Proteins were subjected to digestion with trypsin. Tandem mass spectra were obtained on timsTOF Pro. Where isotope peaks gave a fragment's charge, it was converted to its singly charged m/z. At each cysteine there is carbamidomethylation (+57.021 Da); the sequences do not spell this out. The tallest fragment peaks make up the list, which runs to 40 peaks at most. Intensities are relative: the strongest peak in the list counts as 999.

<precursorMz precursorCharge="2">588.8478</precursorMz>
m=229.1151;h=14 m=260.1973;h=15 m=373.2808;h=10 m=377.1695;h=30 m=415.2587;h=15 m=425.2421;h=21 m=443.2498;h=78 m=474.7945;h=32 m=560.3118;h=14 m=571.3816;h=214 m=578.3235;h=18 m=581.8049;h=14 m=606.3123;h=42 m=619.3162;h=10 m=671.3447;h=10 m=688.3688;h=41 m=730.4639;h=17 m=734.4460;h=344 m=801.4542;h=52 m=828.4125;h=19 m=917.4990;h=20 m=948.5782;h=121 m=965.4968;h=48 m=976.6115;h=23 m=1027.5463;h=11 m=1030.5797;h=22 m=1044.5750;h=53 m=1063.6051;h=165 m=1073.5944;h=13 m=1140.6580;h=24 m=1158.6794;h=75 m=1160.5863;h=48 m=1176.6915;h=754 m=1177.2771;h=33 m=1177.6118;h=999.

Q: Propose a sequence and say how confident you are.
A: LDK(hib)YPTLLK
P(correct): 90%

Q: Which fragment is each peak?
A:
prec: 1176.6915
y6: 734.4460
y5: 571.3816
y8: 1063.6051
y7: 948.5782
b3: 443.2498
b4: 606.3123
y7^2: 474.7945
b8: 1030.5797
b3-18: 425.2421
b7: 917.4990
a3: 415.2587
y2: 260.1973
y3: 373.2808

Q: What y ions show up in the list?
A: y2, y3, y5, y6, y7 and y8.

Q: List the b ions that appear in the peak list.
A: b3, b4, b7 and b8.